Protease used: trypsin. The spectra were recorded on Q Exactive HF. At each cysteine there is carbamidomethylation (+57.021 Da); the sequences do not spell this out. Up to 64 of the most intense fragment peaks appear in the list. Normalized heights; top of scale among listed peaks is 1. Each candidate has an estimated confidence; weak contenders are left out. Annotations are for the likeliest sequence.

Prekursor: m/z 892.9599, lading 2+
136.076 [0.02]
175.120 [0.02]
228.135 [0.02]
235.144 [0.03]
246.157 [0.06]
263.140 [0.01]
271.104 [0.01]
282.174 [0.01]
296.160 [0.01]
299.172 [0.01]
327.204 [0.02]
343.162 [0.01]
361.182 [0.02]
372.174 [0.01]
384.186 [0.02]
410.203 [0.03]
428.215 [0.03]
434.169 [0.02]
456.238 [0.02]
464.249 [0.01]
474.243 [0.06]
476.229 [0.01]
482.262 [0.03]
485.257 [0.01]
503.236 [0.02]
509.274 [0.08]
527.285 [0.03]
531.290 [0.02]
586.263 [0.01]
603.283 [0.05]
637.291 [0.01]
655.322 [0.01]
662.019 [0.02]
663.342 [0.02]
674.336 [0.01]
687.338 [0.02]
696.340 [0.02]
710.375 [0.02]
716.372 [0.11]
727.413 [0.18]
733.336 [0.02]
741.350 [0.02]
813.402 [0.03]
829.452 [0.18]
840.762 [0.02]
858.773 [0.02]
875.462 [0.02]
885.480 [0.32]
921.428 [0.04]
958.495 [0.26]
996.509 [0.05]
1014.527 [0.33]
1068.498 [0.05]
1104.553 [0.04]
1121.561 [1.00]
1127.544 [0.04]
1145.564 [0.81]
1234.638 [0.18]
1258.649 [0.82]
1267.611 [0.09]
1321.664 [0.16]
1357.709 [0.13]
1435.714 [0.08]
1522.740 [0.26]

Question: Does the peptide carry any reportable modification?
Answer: No reportable modification.

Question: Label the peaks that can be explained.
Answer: 175.12 -> y1 +R, 246.16 -> y2 +A, 361.18 -> y3 +D, 531.29 -> y5 +GI, 727.41 -> y7 +PV, 885.48 -> y9 +GT, 1014.53 -> y10 +E, 1145.56 -> y11 +M, 1258.65 -> y12 +L, 1357.71 -> y13 +V, 428.22 -> b4, 527.29 -> b5 +V, 996.51 -> y10-H2O, 1127.54 -> y11-H2O, 296.16 -> b3-H2O, 410.20 -> b4-H2O, 509.27 -> b5-H2O, 1522.74 -> b15-NH3, 228.14 -> internal-LN, 299.17 -> internal-ALN, 327.20 -> internal-LNV, 482.26 -> internal-PVGID

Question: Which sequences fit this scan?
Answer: EALNVLMEGTPVGIDAR
Chance of being right: 0.90

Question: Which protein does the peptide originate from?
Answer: Slc30a2 protein (TGVEG_251630, A0A125YV16, Toxoplasma gondii), residues 812 to 828; it is shared, with other genes numbering 1.

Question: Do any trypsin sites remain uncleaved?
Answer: None were missed.